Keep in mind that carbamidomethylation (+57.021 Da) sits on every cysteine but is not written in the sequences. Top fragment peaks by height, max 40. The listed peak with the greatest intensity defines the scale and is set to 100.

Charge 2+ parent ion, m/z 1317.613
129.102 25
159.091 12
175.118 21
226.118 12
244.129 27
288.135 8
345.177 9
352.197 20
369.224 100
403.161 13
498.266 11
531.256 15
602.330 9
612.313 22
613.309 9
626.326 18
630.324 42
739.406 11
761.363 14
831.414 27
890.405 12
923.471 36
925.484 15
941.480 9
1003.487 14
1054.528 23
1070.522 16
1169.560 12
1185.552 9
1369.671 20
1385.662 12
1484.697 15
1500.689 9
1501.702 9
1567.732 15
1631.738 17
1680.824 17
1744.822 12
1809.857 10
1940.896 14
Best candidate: WTDKVMELM(ox)DTVDEWIQEPPR
P(correct): 98%
Alternatives: n/a
Mods: oxidation on M9
Molecular formula: C116H176N28O38S2
Share of listed intensity explained: 76%
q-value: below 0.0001
Protein: Elongation factor Tu (tuf, A0A2A6EK37)
Position in protein: 186-206
Organism: Prevotella intermedia
Stretches of unproven order: W1-T2, T11-V12
Fragment matches: 369.224 y3, 630.324 b5, 244.129 int DK, 1054.528 y8, 612.313 b5-H2O, 175.118 y1, 1369.671 y11, 352.197 y3-NH3, 626.326 y5, 1680.824 y14-CH4SO, 1631.738 y13, 925.484 y7, 531.256 b4, 1567.732 y13-CH4SO, 1484.697 y12, 761.363 b6, 1940.896 y16-CH4SO, 1003.487 b8, 403.161 b3, 159.091 imm W, 1169.560 y9, 890.405 b7, 1744.822 y14, 739.406 y6, 498.266 y4, 1809.857 y15-CH4SO, 345.177 int TDK, 602.330 a5, 288.135 b2

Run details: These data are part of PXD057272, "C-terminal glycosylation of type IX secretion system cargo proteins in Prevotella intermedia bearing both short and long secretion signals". Species sampled: Prevotella intermedia ATCC 25611 = DSM 20706. Conditions of this sample: strain: ATCC 25611; medium: brain-heart infusion and tryptic soy broth with hemin, vitamin K and cysteine; time: 24 h growth. Proteolysis: trypsin. Spectra from Orbitrap Fusion Lumos.